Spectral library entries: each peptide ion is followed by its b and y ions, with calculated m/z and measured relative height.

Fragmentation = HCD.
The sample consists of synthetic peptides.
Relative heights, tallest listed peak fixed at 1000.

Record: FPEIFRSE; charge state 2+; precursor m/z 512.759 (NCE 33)
245.1284:130(b(2)) 374.1711:140(b(3))
391.1936:130(y(3)) 439.2320:1000(b(7)^2)
487.2551:30(b(4)) 538.2620:520(y(4))
634.3235:10(b(5)) 651.3461:630(y(5))
780.3887:740(y(6)) 877.4567:290(b(7))

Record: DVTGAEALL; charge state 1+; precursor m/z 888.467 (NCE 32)
215.1026:180(b(2)) 245.1860:180(y(2))
316.1503:200(b(3)) 373.1718:190(b(4))
444.2089:630(b(5)) 573.2515:690(b(6))
644.2886:1000(b(7)) 757.3727:100(b(8))

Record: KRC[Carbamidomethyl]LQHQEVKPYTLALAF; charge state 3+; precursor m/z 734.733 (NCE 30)
166.0863:960(y(1)) 237.1234:830(y(2))
285.2033:40(b(2)) 350.2074:60(y(3))
412.2214:240(b(6)^2) 421.2445:30(y(4))
476.2507:340(b(7)^2) 540.7720:230(b(8)^2)
558.3181:70(b(4)) 590.3062:410(b(9)^2)
626.3528:50(y(11)^2) 654.3537:300(b(10)^2)
686.3766:170(b(5)) 690.3821:180(y(12)^2)
702.8801:50(b(11)^2) 784.4117:180(b(12)^2)
823.4355:190(b(6)) 834.9355:150(b(13)^2)
891.4776:260(b(14)^2) 926.9962:1000(b(15)^2)
951.4941:80(b(7)) 983.5382:450(b(16)^2)
1019.0568:140(b(17)^2) 1080.5367:80(b(8))
1179.6051:120(b(9)) 1307.7001:70(b(10))

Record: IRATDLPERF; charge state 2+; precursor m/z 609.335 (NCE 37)
166.0863:40(y(1)) 270.1924:80(b(2))
322.1874:133(y(2)) 442.2773:13(b(4))
526.7960:80(b(9)^2) 548.2827:147(y(4))
552.7935:40(y(9)^2) 557.3042:1000(b(5))
661.3668:586(y(5)) 670.3882:360(b(6))
776.3937:53(y(6)) 877.4414:80(y(7))
896.4836:160(b(8)) 948.4785:280(y(8))

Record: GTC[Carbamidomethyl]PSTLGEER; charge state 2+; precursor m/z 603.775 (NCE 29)
159.0764:20(b(2)) 175.1190:20(y(1))
304.1616:50(y(2)) 319.1071:50(b(3))
444.7247:120(y(8)^2) 490.2256:140(y(4))
524.7401:300(y(9)^2) 603.3097:120(y(5))
704.3574:70(y(6)) 791.3893:110(y(7))
888.4421:1000(y(8)) 1048.4728:60(y(9))

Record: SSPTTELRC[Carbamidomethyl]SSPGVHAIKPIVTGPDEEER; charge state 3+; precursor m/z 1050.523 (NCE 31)
175.1190:80(y(1)) 304.1616:70(y(2))
433.2041:30(y(3)) 562.2467:160(y(4))
621.3041:30(y(11)^2) 680.8117:50(b(13)^2)
685.3515:60(y(12)^2) 716.3461:40(b(7))
730.3459:60(b(14)^2) 798.8754:400(b(15)^2)
831.3479:110(y(7)) 834.3939:490(b(16)^2)
890.9360:200(b(17)^2) 932.3956:160(y(8))
954.9835:180(b(18)^2) 1031.4640:100(y(9))
1032.4779:70(b(9)) 1060.0519:30(b(20)^2)
1144.5481:50(y(10)) 1206.5419:110(b(11))
1241.6008:1000(y(11)) 1360.6162:60(b(13))
1369.6958:210(y(12)) 1459.6846:250(b(14))
1482.7799:100(y(13)) 1553.8170:60(y(14))

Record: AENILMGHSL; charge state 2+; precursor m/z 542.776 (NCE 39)
110.0706:510(immonium H) 132.1019:180(y(1))
201.0870:1000(b(2)) 219.1339:70(y(2))
315.1299:750(b(3)) 356.1928:450(y(3))
413.2143:320(y(4)) 428.2140:70(b(4))
544.2548:430(y(5)) 657.3389:400(y(6))
770.4229:80(y(7)) 884.4658:60(y(8))

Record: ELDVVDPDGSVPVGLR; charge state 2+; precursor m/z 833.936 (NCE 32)
175.1190:40(y(1)) 243.1339:60(b(2))
345.2245:50(y(3)) 358.1609:410(b(3))
457.2293:200(b(4)) 498.7773:60(y(10)^2)
541.3456:290(y(5)) 556.2977:40(b(5))
640.4141:40(y(6)) 671.3246:20(b(6))
727.4461:20(y(7)) 784.4676:290(y(8))
899.4945:50(y(9)) 996.5472:1000(y(10))
1111.5742:350(y(11)) 1210.6426:180(y(12))
1309.7111:30(y(13)) 1424.7380:20(y(14))

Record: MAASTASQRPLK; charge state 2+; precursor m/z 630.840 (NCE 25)
147.1128:220(y(1)) 203.0849:560(b(2))
274.1220:410(b(3)) 357.2496:290(y(3))
361.1540:180(b(4)) 450.7667:90(y(8)^2)
462.2017:90(b(5)) 494.2827:420(y(9)^2)
513.3508:120(y(4)) 529.8013:1000(y(10)^2)
533.2388:50(b(6)) 557.7873:60(b(11)^2)
565.3198:470(y(11)^2) 620.2708:40(b(7))
641.4093:180(y(5)) 728.4413:700(y(6))
748.3294:40(b(8)) 799.4785:560(y(7))
900.5261:510(y(8)) 904.4305:380(b(9))
987.5582:550(y(9)) 1058.5953:480(y(10))
1114.5674:240(b(11)) 1129.6324:110(y(11))

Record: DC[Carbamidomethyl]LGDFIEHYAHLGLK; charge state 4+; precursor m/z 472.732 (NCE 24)
147.1128:50(y(1)) 276.0649:660(b(2))
313.5117:20(y(8)^3) 317.2183:70(y(3))
356.5259:10(y(9)^3) 389.1489:50(b(3))
394.2206:30(y(10)^3) 401.2345:30(y(7)^2)
430.3024:80(y(4)) 443.2434:250(y(11)^3)
446.1704:10(b(4)) 469.7640:200(y(8)^2)
481.5858:150(y(12)^3) 500.5929:970(y(13)^3)
534.2853:330(y(9)^2) 538.2876:680(y(14)^3)
561.1973:30(b(5)) 567.3613:50(y(5))
590.8273:360(y(10)^2) 591.6312:20(y(15)^3)
638.3984:60(y(6)) 664.3615:460(y(11)^2)
708.2657:30(b(6)) 721.8750:340(y(12)^2)
750.3857:1000(y(13)^2) 801.4617:80(y(7))
938.5207:40(y(8)) 1067.5632:20(y(9))

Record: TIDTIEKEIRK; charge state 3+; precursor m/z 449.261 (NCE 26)
215.1390:70(b(2)) 330.1660:10(b(3))
401.7427:10(y(6)^2) 416.2980:20(y(3))
458.2847:40(y(7)^2) 508.8086:80(y(8)^2)
545.3406:30(y(4)) 566.3220:1000(y(9)^2)
622.8641:150(y(10)^2) 673.4355:30(y(5))
802.4781:40(y(6))